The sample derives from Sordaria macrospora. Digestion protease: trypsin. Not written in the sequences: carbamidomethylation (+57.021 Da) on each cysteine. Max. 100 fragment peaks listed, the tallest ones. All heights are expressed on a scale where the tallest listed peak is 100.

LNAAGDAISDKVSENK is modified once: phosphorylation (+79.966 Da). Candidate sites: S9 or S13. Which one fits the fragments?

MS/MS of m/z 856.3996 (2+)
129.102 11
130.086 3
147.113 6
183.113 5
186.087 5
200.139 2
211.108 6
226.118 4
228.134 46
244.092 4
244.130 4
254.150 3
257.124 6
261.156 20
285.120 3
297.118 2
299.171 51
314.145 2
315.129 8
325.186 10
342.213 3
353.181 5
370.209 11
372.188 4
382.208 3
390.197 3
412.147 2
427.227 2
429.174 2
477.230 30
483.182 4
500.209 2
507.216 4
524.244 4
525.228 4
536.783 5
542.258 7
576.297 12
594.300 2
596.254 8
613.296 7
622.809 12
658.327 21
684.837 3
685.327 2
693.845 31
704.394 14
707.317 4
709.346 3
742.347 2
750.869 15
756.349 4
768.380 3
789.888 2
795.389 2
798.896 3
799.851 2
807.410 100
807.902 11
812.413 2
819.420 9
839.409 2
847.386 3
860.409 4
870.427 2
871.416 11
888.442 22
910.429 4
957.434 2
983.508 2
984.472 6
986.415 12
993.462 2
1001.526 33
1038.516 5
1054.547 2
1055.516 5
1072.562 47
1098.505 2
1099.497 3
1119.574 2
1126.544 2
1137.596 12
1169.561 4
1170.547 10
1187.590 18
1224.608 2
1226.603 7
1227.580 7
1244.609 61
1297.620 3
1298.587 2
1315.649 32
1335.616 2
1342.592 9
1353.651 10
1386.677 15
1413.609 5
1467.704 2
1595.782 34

What is seen for y4 at 477.230, y5 at 576.297 and y6 at 704.394 fits S9 and does not fit S13. With the modification at S9, the peptide reads LNAAGDAIS(ph)DKVSENK.

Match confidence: 0.99
Labelled peaks: 129.102: y1-H2O | 130.086: y1-NH3 | 147.113: y1 | 186.087: internal-NA | 200.139: a2 | 211.108: b2-NH3 | 228.134: b2 | 244.092: internal-EN | 244.130: y2-NH3 | 257.124: internal-NAA | 261.156: y2 | 299.171: b3 | 314.145: internal-NAAG | 315.129: internal-AAGD | 342.213: a4 | 353.181: b4-NH3 | 370.209: b4 | 372.188: y3-H2O | 390.197: y3 | 427.227: b5 | 477.230: y4 | 524.244: b6-H2O | 525.228: b6-NH3 | 536.783: y10-H3PO4(2+) | 542.258: b6 | 576.297: y5 | 594.300: y11-H3PO4(2+) | 613.296: b7 | 622.809: y12-H3PO4(2+) | 658.327: y13-H3PO4(2+) | 693.845: y14-H3PO4(2+) | 704.394: y6 | 707.317: y13(2+) | 709.346: b8-NH3 | 750.869: y15-H3PO4(2+) | 795.389: b9-H3PO4 | 799.851: y15(2+) | 807.410: precursor-H3PO4(2+) | 819.420: y7 | 847.386: precursor-H2O(2+) | 888.442: y8-H3PO4 | 910.429: b10-H3PO4 | 986.415: y8 | 1001.526: y9-H3PO4 | 1038.516: b11-H3PO4 | 1072.562: y10-H3PO4 | 1099.497: y9 | 1137.596: b12-H3PO4 | 1170.547: y10 | 1187.590: y11-H3PO4 | 1224.608: b13-H3PO4 | 1244.609: y12-H3PO4 | 1315.649: y13-H3PO4 | 1342.592: y12 | 1353.651: b14-H3PO4 | 1386.677: y14-H3PO4 | 1413.609: y13 | 1467.704: b15-H3PO4